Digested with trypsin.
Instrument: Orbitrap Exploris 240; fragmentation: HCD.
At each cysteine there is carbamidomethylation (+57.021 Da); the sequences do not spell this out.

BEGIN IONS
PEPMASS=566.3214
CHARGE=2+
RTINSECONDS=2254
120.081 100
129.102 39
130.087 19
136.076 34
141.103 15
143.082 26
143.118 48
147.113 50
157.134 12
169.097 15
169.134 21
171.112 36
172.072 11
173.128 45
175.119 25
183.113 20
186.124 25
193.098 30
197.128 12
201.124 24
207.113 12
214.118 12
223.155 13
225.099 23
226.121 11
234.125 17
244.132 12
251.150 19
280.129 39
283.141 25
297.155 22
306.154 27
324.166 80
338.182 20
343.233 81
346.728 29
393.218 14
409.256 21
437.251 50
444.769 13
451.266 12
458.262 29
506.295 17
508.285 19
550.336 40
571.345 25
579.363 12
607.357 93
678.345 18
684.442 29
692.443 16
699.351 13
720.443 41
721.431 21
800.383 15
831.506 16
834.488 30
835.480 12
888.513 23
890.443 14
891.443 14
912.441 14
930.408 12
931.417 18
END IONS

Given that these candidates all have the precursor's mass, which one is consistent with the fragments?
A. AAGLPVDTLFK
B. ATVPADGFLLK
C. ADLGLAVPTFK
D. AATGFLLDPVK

Result: D, AATGFLLDPVK. b and y ions that find a matching peak: 2 for A, 1 for B, 1 for C and 10 for D.

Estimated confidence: confident
Explained peaks:
* 147.11 = y1
* 343.23 = y3
* 458.26 = y4
* 571.35 = y5
* 684.44 = y6
* 831.51 = y7
* 888.51 = y8
* 444.77 = y8²⁺
* 143.08 = b2
* 244.13 = b3
* 129.10 = y1-H2O
* 130.09 = y1-NH3
* 226.12 = b3-H2O
* 283.14 = b4-H2O
* 120.08 = Imm-F